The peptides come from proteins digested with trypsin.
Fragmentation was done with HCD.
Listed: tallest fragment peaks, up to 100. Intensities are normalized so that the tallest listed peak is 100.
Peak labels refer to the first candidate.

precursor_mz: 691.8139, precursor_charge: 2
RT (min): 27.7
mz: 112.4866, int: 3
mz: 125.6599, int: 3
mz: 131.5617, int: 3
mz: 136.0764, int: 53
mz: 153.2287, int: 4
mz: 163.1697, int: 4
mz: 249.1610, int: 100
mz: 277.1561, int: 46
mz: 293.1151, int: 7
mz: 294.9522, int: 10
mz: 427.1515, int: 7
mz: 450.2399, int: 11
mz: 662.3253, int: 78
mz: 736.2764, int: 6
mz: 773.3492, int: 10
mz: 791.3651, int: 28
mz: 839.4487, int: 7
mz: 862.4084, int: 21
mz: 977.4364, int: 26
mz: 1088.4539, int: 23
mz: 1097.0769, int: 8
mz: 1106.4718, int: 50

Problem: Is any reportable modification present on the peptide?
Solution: Yes, it carries deamidation on N4.

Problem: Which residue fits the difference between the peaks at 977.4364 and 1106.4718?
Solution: The spacing of 129.0354 matches glutamate (E), whose residue mass is 129.0426.

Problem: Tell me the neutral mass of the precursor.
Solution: Using (m/z − 1.00728) × 2, the mass is 1381.613 Da.

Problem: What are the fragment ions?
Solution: 450.2399: y4, 662.3253: y6 +PD, 791.3651: y7 +E, 862.4084: y8 +A, 977.4364: y9 +N[Deamidated], 1106.4718: y10 +E, 277.1561: b2 +LY, 773.3492: y7-H2O, 1088.4539: y10-H2O, 249.1610: a2, 293.1151: int. YE, 136.0764: imm. Y

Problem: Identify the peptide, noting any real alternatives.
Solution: LYEN[Deamidated]AEPDTMAK (firm, 99%)

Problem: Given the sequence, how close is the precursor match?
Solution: Computed m/z 691.8109, giving +4.4 ppm error.

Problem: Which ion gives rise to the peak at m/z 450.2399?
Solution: m/z 450.2399, ion y4, the last 4 residues (TMAK), charge 1+.

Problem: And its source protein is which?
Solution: Sterile alpha motif domain-containing protein 15 (SAMD15, Q9P1V8), residues 31 to 42.